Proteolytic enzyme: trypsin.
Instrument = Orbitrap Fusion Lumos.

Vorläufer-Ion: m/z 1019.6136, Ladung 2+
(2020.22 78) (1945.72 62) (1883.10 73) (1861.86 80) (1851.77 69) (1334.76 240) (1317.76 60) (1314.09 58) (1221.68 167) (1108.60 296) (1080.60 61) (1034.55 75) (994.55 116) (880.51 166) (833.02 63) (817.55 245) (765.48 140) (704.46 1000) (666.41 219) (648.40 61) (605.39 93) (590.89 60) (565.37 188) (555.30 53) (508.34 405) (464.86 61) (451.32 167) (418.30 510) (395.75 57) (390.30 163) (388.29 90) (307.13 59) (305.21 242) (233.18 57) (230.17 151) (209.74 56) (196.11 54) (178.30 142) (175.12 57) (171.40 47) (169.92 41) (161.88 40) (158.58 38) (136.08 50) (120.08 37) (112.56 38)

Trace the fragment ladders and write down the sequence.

The neutral mass of the precursor (m/z 1019.6136, 2+) is 2037.213 Da.

y ions, from the C-terminus, starting at water plus a proton (19.018):
y1 451.32: +432.30 = K(+304.21)
y2 508.34: +57.02 = G
y4 704.46: +196.12 = maybe P + V; order not shown
y5 817.55: +113.09 = L/I
MH+ - last y ion: 1220.67 = unidentified residues

b series | from N-terminus | start H+ (1.007):
b1 418.30: +417.29 = L/I with the terminal +304.21
b2 565.37: +147.07 = F
b3 666.41: +101.04 = T
b4 765.48: +99.07 = V
b5 880.51: +115.03 = D
b6 994.55: +114.04 = N
b7 1108.60: +114.05 = N
b8 1221.68: +113.08 = L/I
b9 1334.76: +113.08 = L/I

What the steps support is (tmtpro)-LFTVDNNLL[196.12 Da]GK(tmtpro); they leave the rest open. Mass does not tell L from I, so L stands for either.

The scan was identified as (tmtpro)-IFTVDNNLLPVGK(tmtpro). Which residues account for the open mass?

PV weighs 196.121, for the gap of 196.12.
Calculated mass 2037.212 Da; observed 2037.213 Da.

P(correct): 0.99
Annotated peaks: 120.08 is F immonium, 305.21 is tag ion, 390.30 is a1, 418.30 is b1, 451.32 is y1, 508.34 is y2, 565.37 is b2, 648.40 is b3-18, 666.41 is b3, 704.46 is y4, 765.48 is b4, 817.55 is y5, 880.51 is b5, 994.55 is b6, 1080.60 is a7, 1108.60 is b7, 1221.68 is b8, 1334.76 is b9